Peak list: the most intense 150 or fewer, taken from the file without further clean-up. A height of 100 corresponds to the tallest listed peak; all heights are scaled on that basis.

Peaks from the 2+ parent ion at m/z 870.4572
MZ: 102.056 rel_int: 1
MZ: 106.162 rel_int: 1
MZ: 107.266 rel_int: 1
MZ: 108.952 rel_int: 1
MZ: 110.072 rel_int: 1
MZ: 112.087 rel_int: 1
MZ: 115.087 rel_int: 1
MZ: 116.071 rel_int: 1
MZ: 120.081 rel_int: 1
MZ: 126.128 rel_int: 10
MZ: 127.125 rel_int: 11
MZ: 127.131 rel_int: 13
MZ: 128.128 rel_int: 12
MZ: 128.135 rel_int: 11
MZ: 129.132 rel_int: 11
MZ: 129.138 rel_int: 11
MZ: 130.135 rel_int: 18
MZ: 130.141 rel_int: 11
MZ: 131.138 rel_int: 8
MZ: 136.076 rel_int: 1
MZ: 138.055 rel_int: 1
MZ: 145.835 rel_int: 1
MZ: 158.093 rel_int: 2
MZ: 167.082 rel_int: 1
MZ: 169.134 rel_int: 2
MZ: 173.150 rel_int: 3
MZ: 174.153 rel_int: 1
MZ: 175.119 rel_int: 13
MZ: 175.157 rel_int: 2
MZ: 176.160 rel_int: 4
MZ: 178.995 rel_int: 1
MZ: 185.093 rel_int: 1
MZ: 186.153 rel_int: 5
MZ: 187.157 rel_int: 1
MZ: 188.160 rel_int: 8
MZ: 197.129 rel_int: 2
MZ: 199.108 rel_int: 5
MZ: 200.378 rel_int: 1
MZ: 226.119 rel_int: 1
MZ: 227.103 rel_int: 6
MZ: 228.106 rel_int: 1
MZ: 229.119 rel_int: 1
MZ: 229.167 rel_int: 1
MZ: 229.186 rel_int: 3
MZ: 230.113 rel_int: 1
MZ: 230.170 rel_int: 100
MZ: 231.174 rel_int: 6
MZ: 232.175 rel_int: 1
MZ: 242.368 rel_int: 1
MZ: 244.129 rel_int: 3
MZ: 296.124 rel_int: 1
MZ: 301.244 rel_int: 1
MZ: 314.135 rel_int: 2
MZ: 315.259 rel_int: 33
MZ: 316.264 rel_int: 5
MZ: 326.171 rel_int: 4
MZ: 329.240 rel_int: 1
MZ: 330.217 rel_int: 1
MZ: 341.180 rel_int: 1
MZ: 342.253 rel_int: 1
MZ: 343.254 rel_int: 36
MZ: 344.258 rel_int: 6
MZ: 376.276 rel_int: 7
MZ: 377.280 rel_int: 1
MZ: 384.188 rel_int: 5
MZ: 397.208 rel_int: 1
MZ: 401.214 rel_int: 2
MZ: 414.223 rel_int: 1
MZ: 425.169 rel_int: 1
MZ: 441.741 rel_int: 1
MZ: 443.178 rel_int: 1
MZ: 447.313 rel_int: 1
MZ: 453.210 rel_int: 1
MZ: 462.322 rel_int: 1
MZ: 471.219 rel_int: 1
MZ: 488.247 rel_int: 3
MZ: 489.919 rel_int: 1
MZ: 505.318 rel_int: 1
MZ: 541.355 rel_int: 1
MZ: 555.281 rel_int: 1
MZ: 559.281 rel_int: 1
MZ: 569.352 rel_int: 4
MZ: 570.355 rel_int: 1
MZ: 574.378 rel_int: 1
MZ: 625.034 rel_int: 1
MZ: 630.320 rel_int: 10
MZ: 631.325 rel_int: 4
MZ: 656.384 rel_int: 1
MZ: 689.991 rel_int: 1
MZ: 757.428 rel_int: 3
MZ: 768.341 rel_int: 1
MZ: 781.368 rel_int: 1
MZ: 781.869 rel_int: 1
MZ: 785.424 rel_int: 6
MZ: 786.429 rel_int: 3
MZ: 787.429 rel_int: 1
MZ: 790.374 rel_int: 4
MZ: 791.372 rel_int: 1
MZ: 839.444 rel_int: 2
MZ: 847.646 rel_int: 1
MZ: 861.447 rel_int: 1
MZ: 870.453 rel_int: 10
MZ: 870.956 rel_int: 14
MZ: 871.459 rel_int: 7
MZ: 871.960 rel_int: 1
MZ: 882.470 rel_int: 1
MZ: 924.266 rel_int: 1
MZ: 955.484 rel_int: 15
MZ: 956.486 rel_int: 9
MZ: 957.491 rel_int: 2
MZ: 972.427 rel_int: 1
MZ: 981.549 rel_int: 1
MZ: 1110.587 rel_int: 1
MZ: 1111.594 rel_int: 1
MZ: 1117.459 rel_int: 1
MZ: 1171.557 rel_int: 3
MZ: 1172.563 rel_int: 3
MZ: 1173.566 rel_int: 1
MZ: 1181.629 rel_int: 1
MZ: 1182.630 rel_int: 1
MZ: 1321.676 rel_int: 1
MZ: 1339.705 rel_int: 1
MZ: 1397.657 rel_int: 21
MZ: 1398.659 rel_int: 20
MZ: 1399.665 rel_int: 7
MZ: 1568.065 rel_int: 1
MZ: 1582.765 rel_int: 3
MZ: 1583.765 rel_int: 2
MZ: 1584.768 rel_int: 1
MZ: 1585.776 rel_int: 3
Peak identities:
- y1, 175.12
- y3, 401.21
- y4, 488.25
- y5, 559.28
- y6, 630.32
- y9, 955.48
- y11, 1171.56
- y13, 1397.66
- b1, 343.25
- b3, 569.35
- b4, 656.38
- b5, 785.42
- b6, 882.47
- b7, 981.55
- b8, 1110.59
- b9, 1181.63
- b11, 1339.71
- y1-NH3, 158.09
- y3-NH3, 384.19
- y4-NH3, 471.22
- b11-H2O, 1321.68
- a1, 315.26
- a3, 541.36
- a5, 757.43
- p-H2O^2, 861.45
- p^2, 870.45
- int SP-H2O, 167.08
- int PV-CO, 169.13
- int SP, 185.09
- int PV, 197.13
- int PE-CO, 199.11
- int PE, 227.10
- int VE, 229.12
- int AAS, 230.11
- int PES-H2O, 296.12
- int PES, 314.14
- int EPV, 326.17
- int PVEA, 397.21
- int PESE, 443.18
- int PVEAAS, 555.28
- Imm-E, 102.06
- Imm-R-NH3, 112.09
- whole tag, 230.17
- reporter, 126.13
- reporter, 127.13
- reporter, 127.13
- reporter, 128.13
- reporter, 128.14
- reporter, 129.13
- reporter, 129.14
- reporter, 130.14
- reporter, 130.14
- reporter, 131.14
- int PE M+1, 228.11
- whole tag M+1, 231.17
- whole tag M+2, 232.18
- a1 M+1, 316.26
- b1 M+1, 344.26
- b3 M+1, 570.36
- y6 M+1, 631.33
- b5 M+1, 786.43
- b5 M+2, 787.43
- p^2 M+1, 870.96
- p^2 M+2, 871.46
- p^2 M+3, 871.96
- y9 M+1, 956.49
- y9 M+2, 957.49
- b8 M+1, 1111.59
- y11 M+1, 1172.56
- y11 M+2, 1173.57
- b9 M+1, 1182.63
- y13 M+1, 1398.66
- y13 M+2, 1399.67
ID: (+229.16)-LPESEPVEAASPER
Confidence: secure, 99%
Molecular formula: C72[13C]4H123N18[15N]O27
Calculated mass: 1738.8940 Da
Matched intensity: 86%
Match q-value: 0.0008
Observed mass: 1738.900 Da
Order not fixed by the main ion series: P2-E3, P12-E13

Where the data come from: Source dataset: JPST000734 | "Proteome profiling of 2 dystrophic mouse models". The sample material stems from Mus musculus. Sample conditions: strain: C57BL/6 background; material: tibialis anterior muscle; health: mixed: healthy and Duchenne muscular dystrophy models; time: 80 weeks of age; multiplexed genotypes: wild type, mdx, mdx52 (3 mice each); fraction: IEF fraction 25. The proteins were cleaved with trypsin. These are HCD spectra acquired on Q Exactive.